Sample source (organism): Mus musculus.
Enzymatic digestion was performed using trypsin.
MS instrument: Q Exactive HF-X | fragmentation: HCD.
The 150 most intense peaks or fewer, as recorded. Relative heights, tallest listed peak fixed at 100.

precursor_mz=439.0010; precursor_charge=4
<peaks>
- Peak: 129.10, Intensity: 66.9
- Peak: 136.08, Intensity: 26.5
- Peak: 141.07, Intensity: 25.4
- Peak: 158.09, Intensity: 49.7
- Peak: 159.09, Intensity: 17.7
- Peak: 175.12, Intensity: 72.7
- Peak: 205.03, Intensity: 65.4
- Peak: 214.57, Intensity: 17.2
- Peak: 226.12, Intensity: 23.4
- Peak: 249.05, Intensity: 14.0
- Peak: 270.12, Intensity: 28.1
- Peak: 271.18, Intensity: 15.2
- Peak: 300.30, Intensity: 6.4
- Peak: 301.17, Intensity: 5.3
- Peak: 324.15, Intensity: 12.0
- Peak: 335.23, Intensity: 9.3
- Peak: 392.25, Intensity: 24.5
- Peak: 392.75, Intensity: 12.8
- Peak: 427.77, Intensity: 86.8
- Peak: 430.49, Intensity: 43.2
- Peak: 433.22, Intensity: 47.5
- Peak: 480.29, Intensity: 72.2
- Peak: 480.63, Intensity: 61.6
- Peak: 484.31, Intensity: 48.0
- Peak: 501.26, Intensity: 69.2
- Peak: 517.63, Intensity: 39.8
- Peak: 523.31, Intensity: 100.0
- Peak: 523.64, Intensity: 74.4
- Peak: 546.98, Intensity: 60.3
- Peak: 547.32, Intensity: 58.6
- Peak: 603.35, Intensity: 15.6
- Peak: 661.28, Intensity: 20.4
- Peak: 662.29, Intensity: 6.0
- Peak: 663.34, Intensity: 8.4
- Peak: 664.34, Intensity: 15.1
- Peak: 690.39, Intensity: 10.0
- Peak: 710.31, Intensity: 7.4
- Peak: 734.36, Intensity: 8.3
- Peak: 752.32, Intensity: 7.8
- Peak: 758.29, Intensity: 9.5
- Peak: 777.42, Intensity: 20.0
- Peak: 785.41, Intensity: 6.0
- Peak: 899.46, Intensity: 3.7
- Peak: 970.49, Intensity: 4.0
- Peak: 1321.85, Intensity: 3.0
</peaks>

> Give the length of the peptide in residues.
15 residues.

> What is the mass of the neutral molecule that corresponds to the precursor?
Multiplying (m/z − 1.00728) by 4 gives a neutral mass of 1751.975 Da.

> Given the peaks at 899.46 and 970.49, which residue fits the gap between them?
The two peaks differ by 71.03; this matches alanine (A), residue mass 71.04.

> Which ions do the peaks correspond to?
175.12 y1
271.18 y4^2
335.23 y5^2
392.25 y6^2
427.77 y7^2
484.31 y8^2
480.29 y12^3
523.31 y13^3
546.98 y14^3
899.46 b8
970.49 b9
158.09 a2
392.75 y6^2 isotope
480.63 y12^3 isotope
523.64 y13^3 isotope
547.32 y14^3 isotope

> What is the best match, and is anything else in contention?
NAEDRLSLANKPLRR [99%]

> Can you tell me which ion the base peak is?
m/z 523.31: y13^3, the last 13 residues (EDRLSLANKPLRR), charge 3+.

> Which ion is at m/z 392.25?
The identity of the m/z 392.25 peak is y6^2: the last 6 residues (NKPLRR), charge 2+.

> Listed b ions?
b8 and b9.

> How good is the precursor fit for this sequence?
Taking 439.0011 as the calculated m/z, the error equals -0.3 ppm.